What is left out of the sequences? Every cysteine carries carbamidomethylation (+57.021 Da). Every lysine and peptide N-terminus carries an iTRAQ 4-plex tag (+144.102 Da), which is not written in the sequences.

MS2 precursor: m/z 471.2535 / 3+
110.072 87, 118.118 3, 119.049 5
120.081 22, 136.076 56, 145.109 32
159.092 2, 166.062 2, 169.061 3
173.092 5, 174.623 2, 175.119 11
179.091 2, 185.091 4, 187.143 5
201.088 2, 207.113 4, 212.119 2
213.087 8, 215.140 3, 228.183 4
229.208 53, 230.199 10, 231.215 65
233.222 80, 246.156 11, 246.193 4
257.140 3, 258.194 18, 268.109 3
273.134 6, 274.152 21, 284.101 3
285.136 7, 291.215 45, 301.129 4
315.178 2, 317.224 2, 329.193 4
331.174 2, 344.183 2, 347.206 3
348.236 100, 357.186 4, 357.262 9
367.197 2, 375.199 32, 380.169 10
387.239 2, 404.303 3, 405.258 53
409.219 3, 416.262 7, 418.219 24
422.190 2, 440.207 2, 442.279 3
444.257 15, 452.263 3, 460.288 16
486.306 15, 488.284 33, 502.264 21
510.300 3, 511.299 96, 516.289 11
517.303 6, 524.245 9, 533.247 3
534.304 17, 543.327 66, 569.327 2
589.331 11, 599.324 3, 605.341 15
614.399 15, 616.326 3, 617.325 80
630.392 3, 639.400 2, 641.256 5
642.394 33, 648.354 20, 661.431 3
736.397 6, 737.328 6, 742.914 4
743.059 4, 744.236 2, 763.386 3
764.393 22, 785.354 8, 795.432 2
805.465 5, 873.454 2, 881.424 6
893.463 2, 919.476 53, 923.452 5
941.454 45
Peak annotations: 291.22 y1 | 348.24 y2 | 174.62 y2++ | 511.30 y3 | 648.35 y4 | 795.43 y5 | 274.15 b1 | 375.20 b2 | 488.28 b3 | 617.33 b4 | 764.39 b5 | 357.19 b2-H2O | 246.16 a1 | 347.21 a2 | 460.29 a3 | 589.33 a4 | 736.40 a5 | 187.14 int. TL-CO | 215.14 int. TL | 257.14 int. FH-CO | 273.13 int. HY-CO | 285.14 int. FH | 301.13 int. HY | 344.18 int. TLE | 110.07 immonium H | 120.08 immonium F | 136.08 immonium Y | 145.11 cleaved tag
Putative peptide: ETLEFHYGK
P(correct): 99%
Molecular formula: C60[13C]6H98N14[15N]2O18
Share of listed intensity explained: 47%
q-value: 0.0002
Stretches of unproven order: none

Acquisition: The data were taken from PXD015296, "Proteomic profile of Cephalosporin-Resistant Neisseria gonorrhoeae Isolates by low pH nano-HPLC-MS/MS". Organism(s): Neisseria gonorrhoeae. Sample details: material: cells; medium: GC agar; time: 20 h growth; extract: whole-cell lysate, tryptic peptides; itraq channels: reference strain ATCC 49226 (114) and three cephalosporin-resistant clinical isolates (115, 116, 117). The digestion used trypsin. These spectra were measured on Q Exactive.